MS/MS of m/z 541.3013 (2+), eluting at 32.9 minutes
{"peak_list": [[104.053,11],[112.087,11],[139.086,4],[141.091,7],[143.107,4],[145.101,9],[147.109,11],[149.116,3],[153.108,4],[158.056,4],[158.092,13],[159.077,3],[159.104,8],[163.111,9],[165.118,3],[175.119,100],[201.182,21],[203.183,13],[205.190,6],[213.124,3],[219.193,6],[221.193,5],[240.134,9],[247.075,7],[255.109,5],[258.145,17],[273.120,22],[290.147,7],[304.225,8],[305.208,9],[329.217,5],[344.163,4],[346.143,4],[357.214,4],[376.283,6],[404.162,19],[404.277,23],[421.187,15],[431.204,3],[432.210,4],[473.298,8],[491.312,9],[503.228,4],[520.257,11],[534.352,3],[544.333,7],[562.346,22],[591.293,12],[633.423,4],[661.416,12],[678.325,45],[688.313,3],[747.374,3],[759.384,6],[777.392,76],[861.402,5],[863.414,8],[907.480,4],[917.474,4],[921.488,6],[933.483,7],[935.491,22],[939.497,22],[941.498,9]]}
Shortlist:
  (+304.21)-VSAVMDR (99%)
PTMs: an iTRAQ 8-plex tag on the N-terminus; Elemental formula: C38[13C]7H80N13[15N]O14S; Bond coverage: 6 of 6; Taxon: Capra hircus; Order not shown by the fragments: none
Identified fragments: {"immonium M": 104.053, "immonium R-NH3": 112.087, "y1-NH3": 158.092, "internal-SA": 159.077, "y1": 175.119, "internal-SAV-H2O": 240.134, "internal-MD": 247.075, "internal-SAV": 258.145, "y2-NH3": 273.120, "y2": 290.147, "internal-VMD": 346.143, "a1": 376.283, "y3-NH3": 404.162, "b1": 404.277, "y3": 421.187, "b2-H2O": 473.298, "b2": 491.312, "y4-NH3": 503.228, "y4": 520.257, "a3": 534.352, "b3-H2O": 544.333, "b3": 562.346, "y5": 591.293, "a4": 633.423, "b4": 661.416, "y6": 678.325, "b6": 907.480}

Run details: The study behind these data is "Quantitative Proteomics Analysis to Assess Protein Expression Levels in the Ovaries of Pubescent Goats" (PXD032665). The biological source of the sample is Capra hircus. Experimental condition: strain: Anhui white goat; material: ovary; itraq mix: prepubertal and pubertal ovaries. Proteins were subjected to digestion with trypsin. These spectra were measured on Q Exactive HF.